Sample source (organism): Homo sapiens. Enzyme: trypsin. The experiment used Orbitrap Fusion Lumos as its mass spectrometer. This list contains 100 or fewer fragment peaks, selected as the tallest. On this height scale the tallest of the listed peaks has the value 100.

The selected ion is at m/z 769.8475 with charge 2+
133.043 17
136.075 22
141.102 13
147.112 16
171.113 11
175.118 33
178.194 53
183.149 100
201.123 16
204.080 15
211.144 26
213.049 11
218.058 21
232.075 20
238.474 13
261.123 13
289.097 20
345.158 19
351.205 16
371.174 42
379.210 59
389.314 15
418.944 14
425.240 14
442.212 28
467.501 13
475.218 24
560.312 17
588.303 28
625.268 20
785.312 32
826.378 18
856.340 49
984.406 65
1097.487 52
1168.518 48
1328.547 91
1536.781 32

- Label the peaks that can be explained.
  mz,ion
175.12,y(1)+ +R
379.21,y(3)+ +GF
625.27,y(5)+ +MD
785.31,y(6)+ +C[Carbamidomethyl]
856.34,y(7)+ +A
984.41,y(8)+ +Q
1097.49,y(9)+ +L
1168.52,y(10)+ +A
1328.55,y(11)+ +C[Carbamidomethyl]
211.14,b(2)+ +PI
371.17,b(3)+ +C[Carbamidomethyl]
442.21,b(4)+ +A
183.15,a(2)+
204.08,C[Carbamidomethyl]A-CO internal
232.08,C[Carbamidomethyl]A internal
345.16,IC[Carbamidomethyl]A internal
133.04,immonium C(cam)

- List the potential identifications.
  PIC[Carbamidomethyl]ALQAC[Carbamidomethyl]MDGFR
Match confidence: almost certain